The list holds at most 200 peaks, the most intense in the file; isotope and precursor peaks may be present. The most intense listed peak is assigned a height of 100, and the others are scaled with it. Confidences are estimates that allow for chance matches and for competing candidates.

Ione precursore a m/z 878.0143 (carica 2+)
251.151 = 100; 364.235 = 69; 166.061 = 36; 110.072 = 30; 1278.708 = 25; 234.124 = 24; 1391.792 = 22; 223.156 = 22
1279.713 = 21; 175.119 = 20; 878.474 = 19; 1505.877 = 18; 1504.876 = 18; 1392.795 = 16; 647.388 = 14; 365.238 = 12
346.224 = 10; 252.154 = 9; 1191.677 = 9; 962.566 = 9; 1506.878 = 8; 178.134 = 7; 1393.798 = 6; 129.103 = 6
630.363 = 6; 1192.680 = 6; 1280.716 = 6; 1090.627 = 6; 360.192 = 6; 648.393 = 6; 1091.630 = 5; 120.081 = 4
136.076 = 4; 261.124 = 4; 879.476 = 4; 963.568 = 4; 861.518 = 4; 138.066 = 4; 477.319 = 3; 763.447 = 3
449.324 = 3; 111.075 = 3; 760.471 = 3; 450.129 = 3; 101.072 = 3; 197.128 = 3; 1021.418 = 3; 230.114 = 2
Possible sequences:
- IHLISTQTTIPYVLR	0.99
Mods: none
Chemical formula: C81H135N21O22
Precursor mass error: +2.8 ppm
Intensity explained: 82%
Bonds covered: 10 of 14
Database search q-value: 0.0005
Protein match: Fibrinogen gamma chain (FGG, F6W2Y1)
Residues: 266-280
Species: Equus caballus
Stretches of unproven order: I1-H2, P11-L14
Ion assignments: 101.07 immonium Q | 110.07 immonium H | 111.08 immonium H 13C | 136.08 immonium Y | 175.12 y1 | 223.16 a2 | 230.11 int. TQ | 251.15 b2 | 252.15 b2 13C | 261.12 int. PY | 346.22 b3-H2O | 360.19 int. PYV | 364.24 b3 | 365.24 b3 13C | 449.32 a4 | 477.32 b4 | 630.36 y5-NH3 | 647.39 y5 | 648.39 y5 13C | 760.47 y6 | 861.52 y7 | 962.57 y8 | 963.57 y8 13C | 1090.63 y9 | 1091.63 y9 13C | 1191.68 y10 | 1192.68 y10 13C | 1278.71 y11 | 1279.71 y11 13C | 1280.72 y11 13C2 | 1391.79 y12 | 1392.80 y12 13C | 1393.80 y12 13C2 | 1504.88 y13 | 1505.88 y13 13C | 1506.88 y13 13C2

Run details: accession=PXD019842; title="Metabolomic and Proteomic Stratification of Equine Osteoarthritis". Sample: Equus caballus. Experimental condition: material: synovial fluid; extract: native (no depletion). Proteolysis: trypsin. Instrument of acquisition: Q Exactive.